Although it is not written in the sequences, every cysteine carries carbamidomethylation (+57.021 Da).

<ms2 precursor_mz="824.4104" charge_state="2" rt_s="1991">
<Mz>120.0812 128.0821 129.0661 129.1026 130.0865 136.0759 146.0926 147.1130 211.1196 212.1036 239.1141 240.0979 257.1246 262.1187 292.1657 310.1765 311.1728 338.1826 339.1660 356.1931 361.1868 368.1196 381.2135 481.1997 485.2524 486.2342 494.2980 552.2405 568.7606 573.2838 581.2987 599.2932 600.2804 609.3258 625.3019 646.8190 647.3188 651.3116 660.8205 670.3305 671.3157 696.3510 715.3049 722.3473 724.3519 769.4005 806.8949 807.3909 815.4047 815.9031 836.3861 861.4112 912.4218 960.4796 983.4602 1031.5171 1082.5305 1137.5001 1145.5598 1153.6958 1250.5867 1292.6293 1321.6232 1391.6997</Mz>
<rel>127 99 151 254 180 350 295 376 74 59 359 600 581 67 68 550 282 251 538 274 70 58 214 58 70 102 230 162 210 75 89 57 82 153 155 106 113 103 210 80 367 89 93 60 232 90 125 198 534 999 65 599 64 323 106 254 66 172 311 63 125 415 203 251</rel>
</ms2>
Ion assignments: 147.1130 [y1], 310.1765 [y2], 381.2135 [y3], 494.2980 [y4], 609.3258 [y5], 724.3519 [y6], 861.4112 [y7], 960.4796 [y8], 1031.5171 [y9], 1145.5598 [y10], 573.2838 [y10^2], 1292.6293 [y11], 646.8190 [y11^2], 1391.6997 [y12], 696.3510 [y12^2], 257.1246 [b2], 356.1931 [b3], 129.1026 [y1-H2O], 130.0865 [y1-NH3], 292.1657 [y2-H2O], 239.1141 [b2-H2O], 240.0979 [b2-NH3], 338.1826 [b3-H2O], 339.1660 [b3-NH3], 485.2524 [b4-H2O], 486.2342 [b4-NH3], 599.2932 [b5-H2O], 600.2804 [b5-NH3], 670.3305 [b6-H2O], 671.3157 [b6-NH3], 769.4005 [b7-H2O], 1137.5001 [b10-NH3], 568.7606 [b10-H2O^2], 1250.5867 [b11-NH3], 625.3019 [b11-H2O^2], 1321.6232 [b12-NH3], 660.8205 [b12-H2O^2], 815.4047 [precursor-H2O^2], 815.9031 [precursor-NH3^2], 262.1187 [int(FN)], 361.1868 [int(VFN)], 368.1196 [int(HDD)], 481.1997 [int(HDDL)], 120.0812 [immonium F], 136.0759 [immonium Y], 647.3188 [y11^2 M+1]
Possible peptides:
1) QQVFNAVHDDLAYK: 0.99
Formula: C74H110N20O23
Mass error: +0.6 ppm
Bond coverage: 12 of 13
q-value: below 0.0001
Protein's organism: Photorhabdus laumondii
Neutral mass: 1646.806 Da
Residues whose order the peaks leave open: none

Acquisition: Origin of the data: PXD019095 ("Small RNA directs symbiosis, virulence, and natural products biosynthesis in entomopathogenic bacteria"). Sample: Photorhabdus laumondii. The proteins underwent trypsin digestion. Source instrument: Q Exactive.